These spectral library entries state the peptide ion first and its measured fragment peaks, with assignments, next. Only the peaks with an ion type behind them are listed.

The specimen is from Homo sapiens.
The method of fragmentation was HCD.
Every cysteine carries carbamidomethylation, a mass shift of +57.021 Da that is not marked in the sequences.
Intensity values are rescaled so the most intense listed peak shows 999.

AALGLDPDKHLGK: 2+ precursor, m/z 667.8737
115.087 -> 59 [a(2)]
129.102 -> 143 [y(1)-H2O]
143.081 -> 134 [b(2)]
147.112 -> 108 [y(1)]
171.112 -> 61 [LG internal]
186.123 -> 50 [y(2)-H2O]
204.134 -> 274 [y(2)]
242.149 -> 106 [ALG internal]
251.149 -> 52 [HL internal]
256.164 -> 64 [b(3)]
286.138 -> 42 [GLD internal]
313.186 -> 364 [b(4)]
317.217 -> 212 [y(3)]
341.179 -> 53 [PDK internal]
397.729 -> 152 [y(7)^2]
398.275 -> 163 [a(5)]
399.221 -> 298 [LGLD internal]
426.268 -> 39 [b(5)]
454.276 -> 263 [y(4)]
509.769 -> 66 [b(10)^2]
511.783 -> 46 [y(9)^2]
531.289 -> 47 [y(10)-H2O^2]
540.293 -> 309 [y(10)^2]
566.306 -> 51 [b(11)^2]
582.371 -> 264 [y(5)]
587.835 -> 64 [y(11)-H2O^2]
591.324 -> 190 [PDKHL internal]
596.838 -> 258 [y(11)^2]
632.350 -> 65 [y(12)^2]
658.865 -> 225 [precursor-H2O^2]
776.436 -> 149 [y(7)-H2O]
794.449 -> 999 [y(7)]
909.477 -> 463 [y(8)]
1000.520 -> 160 [b(10)-H2O]
1022.555 -> 151 [y(9)]
1079.584 -> 363 [y(10)]
1131.607 -> 170 [b(11)]
P(correct): 99%

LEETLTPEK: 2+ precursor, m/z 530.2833
129.102 -> 82 [y(1)-H2O]
130.086 -> 49 [y(1)-NH3]
147.113 -> 99 [y(1)]
199.107 -> 36 [TP internal]
213.086 -> 22 [ET-H2O internal]
215.139 -> 900 [a(2)]
227.102 -> 86 [PE internal]
231.097 -> 28 [ET internal]
243.134 -> 599 [b(2)]
258.144 -> 30 [y(2)-H2O]
259.093 -> 32 [EE internal]
276.155 -> 48 [y(2)]
344.182 -> 22 [a(3)]
354.165 -> 49 [b(3)-H2O]
355.196 -> 49 [y(3)-H2O]
372.176 -> 61 [b(3)]
373.208 -> 872 [y(3)]
445.229 -> 27 [a(4)]
455.213 -> 34 [b(4)-H2O]
456.241 -> 31 [y(4)-H2O]
473.223 -> 33 [b(4)]
474.256 -> 282 [y(4)]
521.281 -> 24 [precursor-H2O^2]
569.328 -> 25 [y(5)-H2O]
587.339 -> 106 [y(5)]
670.374 -> 39 [y(6)-H2O]
688.387 -> 322 [y(6)]
799.420 -> 225 [y(7)-H2O]
817.430 -> 999 [y(7)]
928.463 -> 116 [y(8)-H2O]
946.473 -> 361 [y(8)]
P(correct): 99%